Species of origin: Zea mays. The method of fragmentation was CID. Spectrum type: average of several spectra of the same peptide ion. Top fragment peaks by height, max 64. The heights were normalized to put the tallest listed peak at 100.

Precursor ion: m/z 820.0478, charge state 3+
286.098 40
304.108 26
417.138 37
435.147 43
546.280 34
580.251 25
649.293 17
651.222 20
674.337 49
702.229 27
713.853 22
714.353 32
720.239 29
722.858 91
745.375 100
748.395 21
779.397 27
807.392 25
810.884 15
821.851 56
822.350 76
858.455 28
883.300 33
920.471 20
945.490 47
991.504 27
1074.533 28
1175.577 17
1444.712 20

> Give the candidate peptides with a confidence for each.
{"[+42.0106]-SSSMESSYLPATTESLAQAQEAK": "99%"}

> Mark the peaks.
b3-H2O: 286.098
b3: 304.108
b4-H2O: 417.138
b4: 435.147
y5: 546.280
b6: 651.222
y6: 674.337
y14-H2O(2+): 713.853
y14-NH3(2+): 714.353
b7-H2O: 720.239
y14(2+): 722.858
y7: 745.375
y15(2+): 779.397
y8: 858.455
b8-H2O: 883.300
y9: 945.490
y10: 1074.533
y11: 1175.577
y14: 1444.712

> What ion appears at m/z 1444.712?
The ion at m/z 1444.712 is y14, corresponding to the last 14 residues (PATTESLAQAQEAK), charge 1+.

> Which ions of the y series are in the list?
y5, y6, y7, y8, y9, y10, y11, y14 and y15.

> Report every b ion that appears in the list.
b3, b4 and b6.

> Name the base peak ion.
The peak at m/z 745.375 is the ion y7, which here means the last 7 residues (AQAQEAK), charge 1+.